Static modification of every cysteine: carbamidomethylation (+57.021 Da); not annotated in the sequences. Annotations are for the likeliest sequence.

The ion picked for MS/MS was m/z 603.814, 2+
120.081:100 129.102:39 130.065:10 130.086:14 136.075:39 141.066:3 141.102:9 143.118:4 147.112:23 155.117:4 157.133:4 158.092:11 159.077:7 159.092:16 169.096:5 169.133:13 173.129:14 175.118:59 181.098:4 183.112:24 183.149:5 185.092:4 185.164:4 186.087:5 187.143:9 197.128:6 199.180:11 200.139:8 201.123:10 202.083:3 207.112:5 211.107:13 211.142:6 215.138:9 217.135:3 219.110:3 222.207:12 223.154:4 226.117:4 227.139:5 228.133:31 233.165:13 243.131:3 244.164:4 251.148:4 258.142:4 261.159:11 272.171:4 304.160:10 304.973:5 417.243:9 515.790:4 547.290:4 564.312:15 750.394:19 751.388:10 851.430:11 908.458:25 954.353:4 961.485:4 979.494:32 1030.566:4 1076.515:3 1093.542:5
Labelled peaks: 175.118 y1, 304.160 y2, 417.243 y3, 564.312 y4, 750.394 y5, 851.430 y6, 908.458 y7, 979.494 y8, 1093.542 y9, 228.133 b2, 158.092 y1-NH3, 547.290 y4-NH3, 961.485 y8-H2O, 1076.515 y9-NH3, 211.107 b2-NH3, 200.139 a2, 141.066 int. GT-H2O, 159.077 int. GT, 186.087 int. NA, 215.138 int. LE-CO, 233.165 int. FL-CO, 243.131 int. LE, 261.159 int. FL, 120.081 Imm-F, 159.092 Imm-W
First choice: LNAGTWFLER
Assignment confidence: confident
PTMs: none
Calculated monoisotopic mass: 1205.6193 Da
Share of listed intensity explained: 55%
Cleavages seen: 9 of 9
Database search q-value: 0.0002
Neutral mass: 1205.613 Da
Order not fixed by the main ion series: none

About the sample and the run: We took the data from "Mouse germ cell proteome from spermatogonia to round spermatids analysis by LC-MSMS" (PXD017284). Source species: Mus musculus. Sample details: material: male germ cells; fraction: fraction 4. Protein digestion was performed with trypsin. Precursors were fragmented using HCD; instrument: Q Exactive HF.